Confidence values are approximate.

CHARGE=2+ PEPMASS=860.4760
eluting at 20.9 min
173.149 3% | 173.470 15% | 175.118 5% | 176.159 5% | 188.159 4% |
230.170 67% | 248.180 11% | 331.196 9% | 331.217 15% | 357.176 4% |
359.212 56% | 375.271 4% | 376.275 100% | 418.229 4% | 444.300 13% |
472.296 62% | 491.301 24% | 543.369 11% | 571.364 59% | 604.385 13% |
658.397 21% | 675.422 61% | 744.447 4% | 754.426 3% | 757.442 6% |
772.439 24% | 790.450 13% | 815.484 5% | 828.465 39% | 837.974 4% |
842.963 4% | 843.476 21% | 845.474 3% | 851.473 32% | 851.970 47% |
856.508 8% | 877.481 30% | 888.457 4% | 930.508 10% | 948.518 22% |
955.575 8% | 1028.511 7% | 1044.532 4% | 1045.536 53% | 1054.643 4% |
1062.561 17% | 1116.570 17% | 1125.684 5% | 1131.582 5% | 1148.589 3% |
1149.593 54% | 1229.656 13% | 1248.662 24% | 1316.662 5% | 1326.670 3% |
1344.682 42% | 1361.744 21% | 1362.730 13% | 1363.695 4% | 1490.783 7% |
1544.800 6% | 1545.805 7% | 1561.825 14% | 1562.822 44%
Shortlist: {"[+229.1629]-ELVSNASDALDK[+229.1629]": "99%"}
Modifications: a TMT 6/10/11-plex tag on the N-terminus and a TMT 6/10/11-plex tag on K12
Monoisotopic mass: 1718.9456 Da
Precursor error: -4.8 ppm
Intensity explained: 79%
Bond coverage: 11 of 11
From protein: Heat shock protein hsp90-like protein (CTHT_0068330, G0SH15)
Taxon: Chaetomium thermophilum
Precursor neutral mass: 1718.937 Da
Residues the ladder does not order: none
Interpreted peaks: {"cleaved tag": 230.170, "a1": 331.217, "b1": 359.212, "y1": 376.275, "a2": 444.300, "b2": 472.296, "y2": 491.301, "a3": 543.369, "b3": 571.364, "y3": 604.385, "b4": 658.397, "y4": 675.422, "a5": 744.447, "b5-H2O": 754.426, "b5": 772.439, "y5": 790.450, "a6": 815.484, "b6": 843.476, "prec-H2O(2+)": 851.473, "prec-NH3(2+)": 851.970, "y6": 877.481, "b7": 930.508, "y7": 948.518, "b8-NH3": 1028.511, "b8": 1045.536, "y8": 1062.561, "b9": 1116.570, "y9-H2O": 1131.582, "y9": 1149.593, "b10": 1229.656, "y10": 1248.662, "b11-H2O": 1326.670, "b11": 1344.682, "y11": 1361.744}

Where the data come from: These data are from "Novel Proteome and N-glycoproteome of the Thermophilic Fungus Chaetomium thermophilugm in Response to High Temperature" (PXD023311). Source species: Thermochaetoides thermophila. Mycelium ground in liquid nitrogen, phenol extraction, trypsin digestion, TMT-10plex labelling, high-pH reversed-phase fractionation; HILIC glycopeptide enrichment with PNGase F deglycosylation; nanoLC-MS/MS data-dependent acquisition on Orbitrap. Experimental condition: strain: CGMCC 3.17990; material: mycelium; medium: CCM medium; time: 3 days growth; temperature: 30, 50 and 55 °C mixed in one TMT set; fraction: 10. Cleaved with trypsin. Which instrument and fragmentation? Q Exactive Plus and HCD.